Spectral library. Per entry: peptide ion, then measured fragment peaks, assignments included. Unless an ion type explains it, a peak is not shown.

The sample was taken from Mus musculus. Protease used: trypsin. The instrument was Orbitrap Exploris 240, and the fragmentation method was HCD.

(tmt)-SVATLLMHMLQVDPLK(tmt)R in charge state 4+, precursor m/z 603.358
```text
110.0711, 462 = immonium H;
175.1185, 59 = y(1);
230.1694, 72 = cleaved tag;
241.1113, 32 = internal MH-CO;
242.1496, 21 = internal LQ;
266.6923, 16 = y(2)(2+);
269.1063, 109 = internal MH;
363.2472, 24 = y(4)-NH3(2+);
371.7600, 999 = y(4)(2+);
373.1896, 17 = internal MLQ;
382.1906, 31 = internal LMH;
400.1459, 33 = internal MHM;
416.2698, 44 = b(2);
487.3073, 73 = b(3);
489.2869, 16 = y(10)(3+);
515.3506, 20 = y(2)-NH3;
541.8143, 146 = b(8)(2+);
542.8397, 22 = y(7)(2+);
560.3580, 16 = a(4);
568.3997, 28 = internal PLK(tmt);
570.3422, 55 = b(4)-H2O;
588.3549, 214 = b(4);
599.3795, 121 = y(8)(2+);
607.3340, 73 = b(9)(2+);
664.8989, 220 = y(9)(2+);
673.4429, 31 = a(5);
683.4297, 52 = b(5)-H2O;
701.4383, 312 = b(5);
725.4868, 32 = y(4)-NH3;
727.9061, 28 = b(11)(2+);
733.4280, 154 = y(10)(2+);
742.5124, 135 = y(4);
798.9473, 45 = y(11)(2+);
814.5222, 234 = b(6);
834.9530, 31 = b(13)(2+);
855.4916, 19 = y(12)(2+);
945.5624, 175 = b(7);
956.6086, 26 = y(6);
1084.6656, 18 = y(7);
1197.7504, 22 = y(8)
```
Chance of being right: 99%

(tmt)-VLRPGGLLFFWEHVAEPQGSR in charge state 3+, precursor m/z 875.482
```text
110.0711, 999 = immonium H;
120.0806, 393 = immonium F;
159.0914, 305 = immonium W;
175.1186, 162 = y(1);
209.1392, 106 = internal HV-CO;
226.1183, 79 = internal PQ;
230.1694, 302 = cleaved tag;
237.1339, 73 = internal HV;
267.1083, 95 = internal EH;
329.2377, 63 = b(1);
490.7484, 117 = y(9)(2+);
518.3469, 108 = b(8)(2+);
527.2563, 146 = y(5)-NH3;
544.2828, 740 = y(5);
581.3962, 56 = b(3)-NH3;
591.8804, 290 = b(9)(2+);
665.4144, 379 = b(10)(2+);
673.3253, 128 = y(6);
744.3621, 774 = y(7);
758.4548, 158 = b(11)(2+);
822.9749, 489 = b(12)(2+);
843.4301, 564 = y(8);
869.8085, 60 = precursor-NH3(3+);
882.9962, 51 = b(13)-NH3(2+);
891.5043, 270 = b(13)(2+);
905.5751, 90 = b(7)-NH3;
941.0403, 91 = b(14)(2+);
976.5636, 60 = b(15)(2+);
980.4888, 394 = y(9);
1007.6927, 66 = a(8);
1018.6572, 76 = b(8)-NH3;
1035.6871, 79 = b(8);
1109.5310, 230 = y(10);
1154.7607, 86 = a(9);
1182.7565, 106 = b(9);
1295.6083, 144 = y(11);
1301.8268, 189 = a(10);
1329.8245, 149 = b(10);
1442.6761, 66 = y(12);
1515.9060, 55 = b(11);
1516.9001, 70 = b(11) isotope;
1616.9515, 153 = a(12);
1644.9447, 225 = b(12)
```
Chance of being right: 99%

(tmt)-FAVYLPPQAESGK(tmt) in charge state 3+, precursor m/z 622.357
```text
120.0806, 61 = immonium F;
136.0755, 293 = immonium Y;
183.1488, 38 = internal LP-CO;
195.1125, 47 = internal PP;
198.1236, 33 = internal PQ-CO;
211.1440, 71 = internal LP;
226.1184, 143 = internal PQ;
230.1698, 348 = cleaved tag;
297.1555, 55 = internal PQA;
323.1710, 150 = internal PPQ;
376.2753, 348 = y(1);
377.2379, 69 = b(1);
394.2078, 89 = internal PPQA;
426.1981, 33 = internal PQAE;
433.2965, 208 = y(2);
448.2750, 222 = b(2);
473.2631, 107 = y(7)(2+);
519.3502, 60 = a(3);
520.3284, 365 = y(3);
521.7893, 270 = y(8)(2+);
523.2503, 57 = internal PPQAE;
529.3334, 77 = b(3)-H2O;
547.3434, 617 = b(3);
631.3607, 46 = y(4)-H2O;
649.3707, 214 = y(4);
682.4117, 124 = a(4);
709.4011, 38 = y(11)(2+);
710.4063, 999 = b(4);
720.4073, 354 = y(5);
795.4958, 70 = a(5);
823.4905, 517 = b(5);
831.4408, 80 = y(6)-NH3;
848.4673, 81 = y(6);
945.5187, 245 = y(7)
```
Chance of being right: 99%